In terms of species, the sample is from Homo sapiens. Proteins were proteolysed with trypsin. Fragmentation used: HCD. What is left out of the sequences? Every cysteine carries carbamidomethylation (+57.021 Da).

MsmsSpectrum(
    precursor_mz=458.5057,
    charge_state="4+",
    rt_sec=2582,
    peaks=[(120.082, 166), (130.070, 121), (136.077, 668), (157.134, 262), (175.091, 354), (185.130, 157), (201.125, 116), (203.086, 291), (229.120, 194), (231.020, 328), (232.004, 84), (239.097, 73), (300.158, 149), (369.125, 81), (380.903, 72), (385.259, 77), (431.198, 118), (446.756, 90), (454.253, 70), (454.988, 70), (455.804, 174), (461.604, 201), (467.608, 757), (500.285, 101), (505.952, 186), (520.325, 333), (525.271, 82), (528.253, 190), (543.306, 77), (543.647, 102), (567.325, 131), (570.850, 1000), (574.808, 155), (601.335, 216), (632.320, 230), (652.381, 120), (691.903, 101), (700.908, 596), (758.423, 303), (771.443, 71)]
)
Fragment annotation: y3 385.259 | y7++ 455.804 | y8++ 520.325 | y9++ 570.850 | y9+++ 380.903 | y10++ 652.381 | y11++ 700.908 | y11+++ 467.608 | y12++ 758.423 | y12+++ 505.952 | y13+++ 543.647 | y14+++ 567.325 | b2 203.086 | b4 431.198 | b5 528.253 | y11-H2O++ 691.903 | a2 175.091 | parent-NH3++++ 454.253 | int. AL-CO 157.134 | int. AL 185.130 | int. LD-CO 201.125 | int. LD 229.120 | int. ALD 300.158 | int. TELR 500.285 | imm(Y) 136.077
Proposed peptide: MALDPYTELRKQPLR 0.99
Modified residues: none
Calculated mass: 1829.9822 Da
From protein: EF-hand domain-containing protein 1 (EFHC1, Q5JVL4)
Protein positions: 207-221
Protein's organism: Homo sapiens
Order not shown by the fragments: L9-Q12, P13-R15